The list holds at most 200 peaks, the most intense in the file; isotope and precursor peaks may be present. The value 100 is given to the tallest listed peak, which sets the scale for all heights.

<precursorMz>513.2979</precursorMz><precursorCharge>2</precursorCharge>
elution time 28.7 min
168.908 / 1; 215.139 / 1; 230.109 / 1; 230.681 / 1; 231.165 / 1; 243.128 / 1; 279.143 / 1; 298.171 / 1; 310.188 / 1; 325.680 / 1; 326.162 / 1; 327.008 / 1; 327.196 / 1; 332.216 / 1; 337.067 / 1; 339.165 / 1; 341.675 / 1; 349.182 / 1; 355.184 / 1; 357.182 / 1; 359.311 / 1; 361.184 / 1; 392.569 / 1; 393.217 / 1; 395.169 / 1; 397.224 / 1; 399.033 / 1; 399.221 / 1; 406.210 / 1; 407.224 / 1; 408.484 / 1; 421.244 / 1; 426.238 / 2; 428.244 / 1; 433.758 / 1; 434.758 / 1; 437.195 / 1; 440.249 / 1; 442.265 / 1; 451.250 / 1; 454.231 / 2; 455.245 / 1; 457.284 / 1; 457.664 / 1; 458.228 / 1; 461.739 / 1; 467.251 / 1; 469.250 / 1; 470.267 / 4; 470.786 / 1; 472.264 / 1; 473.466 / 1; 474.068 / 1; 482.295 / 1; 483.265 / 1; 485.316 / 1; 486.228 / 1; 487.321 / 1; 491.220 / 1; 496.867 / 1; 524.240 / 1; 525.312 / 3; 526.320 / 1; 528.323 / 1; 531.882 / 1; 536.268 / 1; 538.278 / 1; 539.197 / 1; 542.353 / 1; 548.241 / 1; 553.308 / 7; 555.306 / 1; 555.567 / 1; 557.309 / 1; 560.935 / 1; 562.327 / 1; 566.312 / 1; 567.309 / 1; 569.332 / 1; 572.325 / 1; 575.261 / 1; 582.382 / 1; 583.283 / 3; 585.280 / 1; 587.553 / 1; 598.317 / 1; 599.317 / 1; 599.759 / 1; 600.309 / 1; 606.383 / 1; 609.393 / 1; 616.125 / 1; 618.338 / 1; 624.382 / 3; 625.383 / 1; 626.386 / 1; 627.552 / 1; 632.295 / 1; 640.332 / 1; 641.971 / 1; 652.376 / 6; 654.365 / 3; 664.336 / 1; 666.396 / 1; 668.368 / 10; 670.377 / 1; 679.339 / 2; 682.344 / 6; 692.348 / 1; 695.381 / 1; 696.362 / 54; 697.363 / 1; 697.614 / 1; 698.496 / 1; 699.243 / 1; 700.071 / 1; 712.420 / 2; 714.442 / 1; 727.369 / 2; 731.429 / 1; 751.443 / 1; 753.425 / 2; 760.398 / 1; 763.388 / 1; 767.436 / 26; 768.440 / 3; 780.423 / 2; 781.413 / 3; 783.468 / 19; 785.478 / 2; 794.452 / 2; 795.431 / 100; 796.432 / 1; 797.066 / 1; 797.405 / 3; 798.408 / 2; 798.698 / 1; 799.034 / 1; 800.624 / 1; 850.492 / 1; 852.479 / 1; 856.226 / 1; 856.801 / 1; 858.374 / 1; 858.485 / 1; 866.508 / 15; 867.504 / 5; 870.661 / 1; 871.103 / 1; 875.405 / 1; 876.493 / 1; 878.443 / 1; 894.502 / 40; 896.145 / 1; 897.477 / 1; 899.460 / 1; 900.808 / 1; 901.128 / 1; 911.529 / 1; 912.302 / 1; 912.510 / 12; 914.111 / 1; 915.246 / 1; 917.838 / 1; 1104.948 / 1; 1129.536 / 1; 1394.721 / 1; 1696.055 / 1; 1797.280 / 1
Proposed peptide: LEARPEVVL
Confidence in the match: high
Modified residues: none
Molecular formula: C46H80N12O14
Theoretical neutral mass: 1024.5917 Da
Intensity explained: 76%
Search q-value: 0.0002
Measured neutral mass: 1024.581 Da
Order not shown by the fragments: A3-R4, P5-E6
Explained peaks:
231.165 → y2 +VL
783.468 → y7
912.510 → y8 +E
470.267 → b4
696.362 → b6 +PE
795.431 → b7 +V
894.502 → b8 +V
679.339 → b6-17
876.493 → b8-18
215.139 → a2
668.368 → a6
767.436 → a7
866.508 → a8
357.182 → int EAR
454.231 → int EARP
697.363 → b6 13C
768.440 → a7 13C
796.432 → b7 13C
867.504 → a8 13C

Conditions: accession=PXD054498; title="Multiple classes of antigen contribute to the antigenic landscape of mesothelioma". Species of origin: Homo sapiens. The sample: material: pleural effusion cells; clinical group: epithelioid malignant pleural mesothelioma; extract: HLA class I peptides (W6/32 immunoprecipitation). Note that the peptides were measured with no protease digestion. Recorded on Bruker Daltonics timsTOF series.